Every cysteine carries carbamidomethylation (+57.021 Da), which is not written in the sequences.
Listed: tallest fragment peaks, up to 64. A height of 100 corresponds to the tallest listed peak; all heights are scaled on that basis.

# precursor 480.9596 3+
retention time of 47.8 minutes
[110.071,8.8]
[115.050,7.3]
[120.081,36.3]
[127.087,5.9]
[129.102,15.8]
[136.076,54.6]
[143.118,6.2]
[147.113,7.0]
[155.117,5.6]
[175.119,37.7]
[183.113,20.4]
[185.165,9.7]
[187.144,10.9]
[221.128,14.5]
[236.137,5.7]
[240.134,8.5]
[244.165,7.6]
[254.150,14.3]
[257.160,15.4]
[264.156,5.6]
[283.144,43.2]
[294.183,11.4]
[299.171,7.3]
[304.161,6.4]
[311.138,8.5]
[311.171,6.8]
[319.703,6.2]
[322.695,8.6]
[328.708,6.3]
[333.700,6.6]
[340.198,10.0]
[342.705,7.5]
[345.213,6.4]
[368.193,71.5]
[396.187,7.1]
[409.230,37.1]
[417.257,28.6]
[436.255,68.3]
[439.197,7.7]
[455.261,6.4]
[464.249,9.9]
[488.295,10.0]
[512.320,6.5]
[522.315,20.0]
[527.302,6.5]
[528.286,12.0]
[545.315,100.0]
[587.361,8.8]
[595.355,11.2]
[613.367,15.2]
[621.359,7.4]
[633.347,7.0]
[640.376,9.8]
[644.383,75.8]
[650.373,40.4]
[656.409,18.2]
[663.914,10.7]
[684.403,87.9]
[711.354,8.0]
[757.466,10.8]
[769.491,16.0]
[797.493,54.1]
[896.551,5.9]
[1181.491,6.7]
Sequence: IRELTALVQK[GG]R (confidence 0.99)
Chemical formula: C62H113N21O18 | Monoisotopic mass: 1439.8572 Da | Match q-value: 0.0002 | Source protein: 40S ribosomal protein S3 (A0A0F7SFI7) | Protein positions: 70-80 | Observed mass: 1439.857 Da | Order not fixed by the main ion series: I1-L4
Fragment assignments: 175.119 is y1 | 417.257 is y2 | 545.315 is y3 | 644.383 is y4 | 322.695 is y4^2 | 757.466 is y5 | 512.320 is b4 | 613.367 is b5 | 684.403 is b6 | 342.705 is b6^2 | 797.493 is b7 | 896.551 is b8 | 527.302 is y3-18 | 528.286 is y3-17 | 127.087 is b2-17^2 | 595.355 is b5-18 | 333.700 is b6-18^2 | 656.409 is a6 | 769.491 is a7
Likely also present: YFQLPHR (2+, m/z 480.76): 311.138 is b2 | 409.230 is y3 | 439.197 is b3 | 522.315 is y4 | 650.373 is y5

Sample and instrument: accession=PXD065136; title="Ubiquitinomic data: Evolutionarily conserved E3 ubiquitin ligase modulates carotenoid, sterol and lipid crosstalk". Derived from Phaffia rhodozyma. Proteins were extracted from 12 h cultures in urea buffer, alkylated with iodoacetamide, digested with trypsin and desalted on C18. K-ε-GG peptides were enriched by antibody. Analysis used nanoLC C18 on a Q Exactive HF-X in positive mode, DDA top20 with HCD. Experimental condition: strain: CBS 6938; genotype: wild type; material: cells; time: 12 h culture; extract: K-ε-GG ubiquitin remnant peptide enrichment. Digestion was done with trypsin. How were the spectra acquired? On Q Exactive HF-X, using HCD.